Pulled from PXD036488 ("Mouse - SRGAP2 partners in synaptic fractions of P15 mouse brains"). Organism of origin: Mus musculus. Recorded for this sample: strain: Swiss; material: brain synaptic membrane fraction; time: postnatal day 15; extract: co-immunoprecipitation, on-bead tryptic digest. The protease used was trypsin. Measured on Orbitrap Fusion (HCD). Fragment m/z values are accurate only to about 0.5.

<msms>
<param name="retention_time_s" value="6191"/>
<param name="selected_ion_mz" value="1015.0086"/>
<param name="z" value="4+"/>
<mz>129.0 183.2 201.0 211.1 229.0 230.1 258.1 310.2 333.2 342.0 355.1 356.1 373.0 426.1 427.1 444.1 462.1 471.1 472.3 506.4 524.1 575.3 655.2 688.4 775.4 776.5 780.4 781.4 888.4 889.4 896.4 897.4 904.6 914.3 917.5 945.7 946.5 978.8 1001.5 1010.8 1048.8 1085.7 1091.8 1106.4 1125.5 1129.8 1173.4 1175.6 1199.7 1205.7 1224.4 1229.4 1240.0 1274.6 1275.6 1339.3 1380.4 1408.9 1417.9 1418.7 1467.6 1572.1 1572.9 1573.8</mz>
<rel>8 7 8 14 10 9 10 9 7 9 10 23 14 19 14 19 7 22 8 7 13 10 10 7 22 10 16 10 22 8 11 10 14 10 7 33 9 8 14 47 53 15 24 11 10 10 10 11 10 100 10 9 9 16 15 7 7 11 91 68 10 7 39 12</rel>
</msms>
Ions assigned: 333.2 is y3 | 462.1 is y4 | 575.3 is y5 | 688.4 is y6 | 775.4 is y7 | 888.4 is y8 | 1001.5 is y9 | 1274.6 is y12 | 1125.5 is y21^2+ | 1240.0 is y23^2+ | 1417.9 is y26^2+ | 945.7 is y26^3+ | 1467.6 is y27^2+ | 978.8 is y27^3+ | 1572.1 is y29^2+ | 1048.8 is y29^3+ | 1091.8 is y30^3+ | 1205.7 is y33^3+ | 258.1 is b2 | 373.0 is b3 | 444.1 is b4 | 914.3 is b8 | 506.4 is b9^2+ | 904.6 is b16^2+ | 229.0 is y2-17 | 1408.9 is y26-18^2+ | 355.1 is b3-18 | 356.1 is b3-17 | 426.1 is b4-18 | 524.1 is b5-17 | 655.2 is b6-17 | 896.4 is b8-18 | 1106.4 is b10-18 | 1010.8 is p-18^4+ | 776.5 is y7 isotope | 889.4 is y8 isotope | 1275.6 is y12 isotope
Peptide call: QEDAPMIEPLVPEETKQSSGEKLMDGSEILSLLESAR
Posterior probability: 99%
Lower-ranked matches: none
Calculated mass: 4055.9919 Da
Mass error: +3.3 ppm
Intensity explained: 66%
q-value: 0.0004
Protein: Band 4.1-like protein 3 (Epb41l3, Q9WV92)
Protein positions: 609-645
Protein's organism: Mus musculus
Neutral mass: 4056.005 Da